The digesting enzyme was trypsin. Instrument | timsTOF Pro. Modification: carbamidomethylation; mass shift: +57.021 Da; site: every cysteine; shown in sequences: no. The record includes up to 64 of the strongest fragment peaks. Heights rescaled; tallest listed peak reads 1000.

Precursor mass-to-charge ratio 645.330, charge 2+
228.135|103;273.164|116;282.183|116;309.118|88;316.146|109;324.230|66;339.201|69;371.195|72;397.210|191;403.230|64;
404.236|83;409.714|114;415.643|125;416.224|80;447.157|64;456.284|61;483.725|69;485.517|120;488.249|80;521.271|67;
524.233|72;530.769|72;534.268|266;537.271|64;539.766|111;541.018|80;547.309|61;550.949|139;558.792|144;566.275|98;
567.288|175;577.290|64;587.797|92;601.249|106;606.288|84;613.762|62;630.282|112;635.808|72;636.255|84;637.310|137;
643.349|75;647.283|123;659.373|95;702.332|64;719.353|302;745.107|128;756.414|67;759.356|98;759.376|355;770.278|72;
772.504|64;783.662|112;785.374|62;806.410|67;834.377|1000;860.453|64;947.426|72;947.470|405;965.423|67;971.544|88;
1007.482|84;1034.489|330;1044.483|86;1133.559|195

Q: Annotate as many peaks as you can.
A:
- y3, 403.230
- b5, 456.284
- y4, 534.268
- y10(2+), 567.288
- y6-NH3, 702.332
- y6, 719.353
- y7, 834.377
- y8, 947.470
- y9, 1034.489
- y10, 1133.559

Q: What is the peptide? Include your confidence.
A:
#1 GVVSLDGQMVER (99%)

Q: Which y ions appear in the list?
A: y3, y4, y6, y7, y8, y9 and y10.

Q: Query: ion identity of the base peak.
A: Ion y7 is the peak at m/z 834.377: the last 7 residues (DGQMVER), charge 1+.

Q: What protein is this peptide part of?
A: Citrate lyase beta chain (BruAb2_0351, Q579A2), residues 263 to 274.

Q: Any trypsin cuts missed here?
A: No missed cleavages.